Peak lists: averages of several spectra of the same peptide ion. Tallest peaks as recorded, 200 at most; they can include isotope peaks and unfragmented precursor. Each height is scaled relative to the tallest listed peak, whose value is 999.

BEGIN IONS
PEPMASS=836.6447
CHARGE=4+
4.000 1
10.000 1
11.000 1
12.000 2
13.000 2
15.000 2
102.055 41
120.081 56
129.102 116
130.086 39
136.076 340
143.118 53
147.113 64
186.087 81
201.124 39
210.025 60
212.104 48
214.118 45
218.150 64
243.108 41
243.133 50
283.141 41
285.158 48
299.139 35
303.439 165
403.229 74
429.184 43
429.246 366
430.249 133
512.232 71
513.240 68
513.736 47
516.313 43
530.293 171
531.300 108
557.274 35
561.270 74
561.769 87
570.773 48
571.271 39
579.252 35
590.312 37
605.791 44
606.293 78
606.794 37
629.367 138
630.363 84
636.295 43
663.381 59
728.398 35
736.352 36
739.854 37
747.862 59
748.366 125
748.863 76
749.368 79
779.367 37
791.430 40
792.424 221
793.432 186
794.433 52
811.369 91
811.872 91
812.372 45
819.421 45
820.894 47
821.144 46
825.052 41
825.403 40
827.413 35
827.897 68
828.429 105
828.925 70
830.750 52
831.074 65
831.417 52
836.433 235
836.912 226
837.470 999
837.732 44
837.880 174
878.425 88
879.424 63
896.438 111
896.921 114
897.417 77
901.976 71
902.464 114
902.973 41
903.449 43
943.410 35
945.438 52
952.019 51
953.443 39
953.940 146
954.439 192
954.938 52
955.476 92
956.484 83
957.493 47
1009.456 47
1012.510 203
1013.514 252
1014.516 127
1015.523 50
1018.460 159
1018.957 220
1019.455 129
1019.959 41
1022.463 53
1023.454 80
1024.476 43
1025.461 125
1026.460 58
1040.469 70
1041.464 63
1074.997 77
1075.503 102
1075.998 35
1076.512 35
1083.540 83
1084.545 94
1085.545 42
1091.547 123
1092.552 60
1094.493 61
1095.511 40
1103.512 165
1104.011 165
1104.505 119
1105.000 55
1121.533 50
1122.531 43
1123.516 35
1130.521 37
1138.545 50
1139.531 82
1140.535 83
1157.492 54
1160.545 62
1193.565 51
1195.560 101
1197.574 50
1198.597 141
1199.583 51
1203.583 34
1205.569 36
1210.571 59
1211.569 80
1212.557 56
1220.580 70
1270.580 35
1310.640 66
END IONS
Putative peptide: KGYATDIEM[Oxidation]IGIEDGIVEFHRNNETTSC[Carbamidomethyl]K [90%]
Molecular formula: C141H223N39O51S2 | Calculated mass: 3342.5497 Da | Explained intensity: 29% | Cleavages seen: 10 of 28 | Protein: Metal-binding protein ZinT (zinT, P76344) | Location: 99-127 | Residues the ladder does not order: K1-D6, I7-E8, G15-I16, V17-C28
Assignments: 147.113 (y1 +K), 811.369 (y13(2+)), 896.438 (y15(2+) +GI), 953.940 (y16(2+) +D), 1018.460 (y17(2+) +E), 1074.997 (y18(2+) +I), 1103.512 (y19(2+) +G), 636.295 (b6), 878.425 (b8 +IE), 1025.461 (b9 +M[Oxidation]), 1138.545 (b10 +I), 1195.560 (b11 +G), 129.102 (y1-H2O), 130.086 (y1-NH3), 579.252 (y5-NH3), 945.438 (y16-NH3(2+)), 1009.456 (y17-H2O(2+)), 1094.493 (y19-H2O(2+)), 1121.533 (b10-NH3), 561.270 (b10-NH3(2+)), 513.240 (int(VEFH)), 102.055 (immonium E), 120.081 (immonium F), 136.076 (immonium Y), 561.769 (b10-NH3(2+)+i), 811.872 (y13(2+)+i), 812.372 (y13(2+)+2i), 879.424 (b8+i), 954.439 (y16(2+)+i), 954.938 (y16(2+)+2i), 1018.957 (y17(2+)+i), 1019.455 (y17(2+)+2i), 1019.959 (y17(2+)+3i), 1026.460 (b9+i), 1075.503 (y18(2+)+i), 1075.998 (y18(2+)+2i), 1076.512 (y18(2+)+3i), 1104.011 (y19(2+)+i), 1104.505 (y19(2+)+2i), 1105.000 (y19(2+)+3i), 1122.531 (b10-NH3+i), 1123.516 (b10-NH3+2i)

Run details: This one is from Escherichia coli. Fragmentation = HCD.